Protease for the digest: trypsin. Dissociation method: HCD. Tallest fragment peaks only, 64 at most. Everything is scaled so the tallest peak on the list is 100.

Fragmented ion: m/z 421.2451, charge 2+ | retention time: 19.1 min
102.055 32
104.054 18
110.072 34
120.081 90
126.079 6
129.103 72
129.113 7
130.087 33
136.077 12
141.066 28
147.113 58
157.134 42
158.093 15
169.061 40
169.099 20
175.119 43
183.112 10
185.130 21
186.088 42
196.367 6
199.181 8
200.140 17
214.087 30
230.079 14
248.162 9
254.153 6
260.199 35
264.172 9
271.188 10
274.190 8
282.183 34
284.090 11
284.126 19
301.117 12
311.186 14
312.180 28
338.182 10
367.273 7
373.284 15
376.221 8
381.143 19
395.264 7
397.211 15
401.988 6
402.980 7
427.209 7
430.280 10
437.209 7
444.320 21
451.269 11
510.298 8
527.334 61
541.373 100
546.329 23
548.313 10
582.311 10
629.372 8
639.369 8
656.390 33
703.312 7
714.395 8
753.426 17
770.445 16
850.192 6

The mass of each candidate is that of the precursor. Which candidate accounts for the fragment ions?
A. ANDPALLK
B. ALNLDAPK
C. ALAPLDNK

A fits best.

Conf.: very strong
Peaks accounted for: 129.103 = y1-18; 130.087 = y1-17; 147.113 = y1; 158.093 = a2; 169.061 = b2-17; 186.088 = b2; 260.199 = y2; 271.188 = y5(2+); 282.183 = int PAL; 284.090 = b3-17; 284.126 = int DPA; 301.117 = b3; 373.284 = y3; 381.143 = b4-17; 397.211 = int DPAL; 444.320 = y4; 541.373 = y5; 639.369 = y6-17; 753.426 = y7-17; 770.445 = y7